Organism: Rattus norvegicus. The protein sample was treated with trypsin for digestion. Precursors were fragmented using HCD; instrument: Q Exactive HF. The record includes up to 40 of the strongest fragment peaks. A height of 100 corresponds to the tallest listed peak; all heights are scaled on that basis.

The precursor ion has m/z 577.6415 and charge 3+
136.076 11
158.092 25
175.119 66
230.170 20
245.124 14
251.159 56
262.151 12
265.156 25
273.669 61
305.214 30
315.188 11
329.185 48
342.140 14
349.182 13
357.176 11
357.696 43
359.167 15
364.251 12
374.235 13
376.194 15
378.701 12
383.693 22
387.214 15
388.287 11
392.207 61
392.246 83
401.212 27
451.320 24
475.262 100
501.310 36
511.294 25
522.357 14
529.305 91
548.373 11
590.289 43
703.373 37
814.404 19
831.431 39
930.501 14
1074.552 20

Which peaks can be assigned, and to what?
175.119 (y1) | 262.151 (y2) | 376.194 (y3) | 475.262 (y4) | 590.289 (y5) | 703.373 (y6) | 831.431 (y7) | 930.501 (y8) | 1074.552 (y10) | 392.246 (b1) | 529.305 (b2) | 265.156 (b2++) | 329.185 (b3++) | 357.696 (b4++) | 401.212 (b5++) | 158.092 (y1-NH3) | 245.124 (y2-NH3) | 359.167 (y3-NH3) | 814.404 (y7-NH3) | 511.294 (b2-H2O) | 349.182 (b4-NH3++) | 392.207 (b5-H2O++) | 364.251 (a1) | 501.310 (a2) | 357.176 (int(QLD)) | 305.214 (tag ion)

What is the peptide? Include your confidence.
(+304.21)-SHQGSVQLDVNSR (prob. 0.99)

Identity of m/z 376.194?
m/z: 376.194 | Ion: y3 | Description: the last 3 residues (NSR), charge 1+

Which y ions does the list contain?
y1, y2, y3, y4, y5, y6, y7, y8 and y10.